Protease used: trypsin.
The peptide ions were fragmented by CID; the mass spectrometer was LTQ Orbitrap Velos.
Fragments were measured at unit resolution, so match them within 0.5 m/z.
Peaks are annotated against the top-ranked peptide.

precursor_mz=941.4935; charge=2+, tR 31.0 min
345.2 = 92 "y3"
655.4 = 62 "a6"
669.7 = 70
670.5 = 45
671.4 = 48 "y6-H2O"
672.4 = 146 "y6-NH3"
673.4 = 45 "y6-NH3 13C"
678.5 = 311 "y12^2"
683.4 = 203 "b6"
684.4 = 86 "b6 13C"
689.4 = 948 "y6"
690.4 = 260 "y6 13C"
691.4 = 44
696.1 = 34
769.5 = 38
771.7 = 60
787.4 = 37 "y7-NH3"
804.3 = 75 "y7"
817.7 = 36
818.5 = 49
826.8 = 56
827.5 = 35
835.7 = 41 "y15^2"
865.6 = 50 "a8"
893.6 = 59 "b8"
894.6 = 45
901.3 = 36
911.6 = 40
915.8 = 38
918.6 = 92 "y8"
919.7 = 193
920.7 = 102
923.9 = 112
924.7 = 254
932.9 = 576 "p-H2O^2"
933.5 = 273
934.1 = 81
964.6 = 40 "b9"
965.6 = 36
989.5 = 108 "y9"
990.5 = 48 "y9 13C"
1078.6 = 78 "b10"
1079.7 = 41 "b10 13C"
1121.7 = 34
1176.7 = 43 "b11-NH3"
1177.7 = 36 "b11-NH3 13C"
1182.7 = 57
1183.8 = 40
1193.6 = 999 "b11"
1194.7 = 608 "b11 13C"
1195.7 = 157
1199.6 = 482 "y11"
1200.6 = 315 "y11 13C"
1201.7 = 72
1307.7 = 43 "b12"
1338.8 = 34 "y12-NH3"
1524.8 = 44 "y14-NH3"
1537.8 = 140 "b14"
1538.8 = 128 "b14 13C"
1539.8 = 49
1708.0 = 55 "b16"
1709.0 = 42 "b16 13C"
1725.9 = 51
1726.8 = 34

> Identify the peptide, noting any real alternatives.
* VLQGERPLANDNTELGR 99%

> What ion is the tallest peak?
The peak at m/z 1193.6 is assigned to b11, which represents the first 11 residues (VLQGERPLAND), charge 1+.

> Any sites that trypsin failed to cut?
Zero missed sites.

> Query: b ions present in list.
b6, b8, b9, b10, b11, b12, b14 and b16.

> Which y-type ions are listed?
y3, y6, y7, y8, y9, y11, y12 and y15.